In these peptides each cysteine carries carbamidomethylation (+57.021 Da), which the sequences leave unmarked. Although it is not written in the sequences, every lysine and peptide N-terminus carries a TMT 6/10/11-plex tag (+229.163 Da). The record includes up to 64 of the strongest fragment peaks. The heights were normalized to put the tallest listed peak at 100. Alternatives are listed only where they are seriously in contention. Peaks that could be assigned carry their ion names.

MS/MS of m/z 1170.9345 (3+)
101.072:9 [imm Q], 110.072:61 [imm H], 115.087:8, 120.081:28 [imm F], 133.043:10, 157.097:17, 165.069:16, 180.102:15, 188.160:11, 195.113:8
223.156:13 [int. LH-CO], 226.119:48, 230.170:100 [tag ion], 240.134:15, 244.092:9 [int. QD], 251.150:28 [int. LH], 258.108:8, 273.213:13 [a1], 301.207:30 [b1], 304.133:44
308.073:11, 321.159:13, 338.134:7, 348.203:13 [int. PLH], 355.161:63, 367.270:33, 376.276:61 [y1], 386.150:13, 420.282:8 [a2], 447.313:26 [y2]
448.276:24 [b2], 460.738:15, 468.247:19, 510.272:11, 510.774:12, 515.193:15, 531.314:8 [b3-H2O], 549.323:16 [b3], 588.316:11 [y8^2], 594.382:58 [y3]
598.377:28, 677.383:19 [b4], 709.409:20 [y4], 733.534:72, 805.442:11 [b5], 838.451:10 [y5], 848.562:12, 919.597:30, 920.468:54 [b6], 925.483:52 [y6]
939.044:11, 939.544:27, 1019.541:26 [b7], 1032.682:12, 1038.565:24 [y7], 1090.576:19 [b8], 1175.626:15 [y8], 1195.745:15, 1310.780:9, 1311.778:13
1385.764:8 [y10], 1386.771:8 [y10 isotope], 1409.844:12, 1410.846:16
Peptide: AFTQQDVATFSELTGDANPLHLSEDFAK
Estimated probability: 0.99
Lower-ranked matches: -
PTMs: only the fixed ones
Formula: C151[13C]8H242N36[15N]2O51
Precursor mass error: +2.7 ppm
Matched intensity: 54%
Bond coverage: 17 of 27
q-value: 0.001
Source protein: Hydroxyacyl-thioester dehydratase type 2 (Rpp14, J3QMX0)
Location: 37-64
Species: Mus musculus
Residues whose order the peaks leave open: T9-N18, P19-L20

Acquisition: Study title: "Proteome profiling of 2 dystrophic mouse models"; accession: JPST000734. Species sampled: Mus musculus. Sample details: strain: C57BL/6 background; material: tibialis anterior muscle; health: mixed: healthy and Duchenne muscular dystrophy models; time: 80 weeks of age; multiplexed genotypes: wild type, mdx, mdx52 (3 mice each); fraction: IEF fraction 21. Proteins were cut into peptides with trypsin. Spectra from Q Exactive, fragmentation method HCD.